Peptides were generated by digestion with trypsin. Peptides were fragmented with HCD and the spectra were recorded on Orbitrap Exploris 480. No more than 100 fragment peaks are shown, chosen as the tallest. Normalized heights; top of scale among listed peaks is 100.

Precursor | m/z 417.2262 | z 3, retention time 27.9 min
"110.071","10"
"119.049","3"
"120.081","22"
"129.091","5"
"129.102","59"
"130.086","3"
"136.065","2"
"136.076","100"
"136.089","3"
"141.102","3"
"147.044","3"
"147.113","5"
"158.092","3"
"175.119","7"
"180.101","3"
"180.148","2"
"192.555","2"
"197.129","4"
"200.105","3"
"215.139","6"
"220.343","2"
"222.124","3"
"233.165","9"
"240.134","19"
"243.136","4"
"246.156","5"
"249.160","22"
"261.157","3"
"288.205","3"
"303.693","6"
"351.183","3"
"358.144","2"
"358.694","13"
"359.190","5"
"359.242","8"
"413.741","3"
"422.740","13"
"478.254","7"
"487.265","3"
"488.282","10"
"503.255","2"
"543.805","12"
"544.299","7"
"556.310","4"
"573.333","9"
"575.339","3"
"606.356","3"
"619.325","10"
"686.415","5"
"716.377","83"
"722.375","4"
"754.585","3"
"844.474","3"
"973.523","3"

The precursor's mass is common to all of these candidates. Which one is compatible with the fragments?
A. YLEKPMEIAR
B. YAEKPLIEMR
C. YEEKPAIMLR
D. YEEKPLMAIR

Candidate A: YLEKPMEIAR. The number of matched b and y ions is 12 for A, 2 for B, 3 for C and 4 for D.

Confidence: 99%
Fragment assignments:
175.119  y1
246.156  y2
359.242  y3
488.282  y4
619.325  y5
716.377  y6
358.694  y6^2
844.474  y7
422.740  y7^2
973.523  y8
487.265  y8^2
543.805  y9^2
158.092  y1-17
413.741  y7-18^2
478.254  y8-18^2
249.160  a2
215.139  int. LE-28
243.136  int. LE
358.144  int. PME
136.076  imm(Y)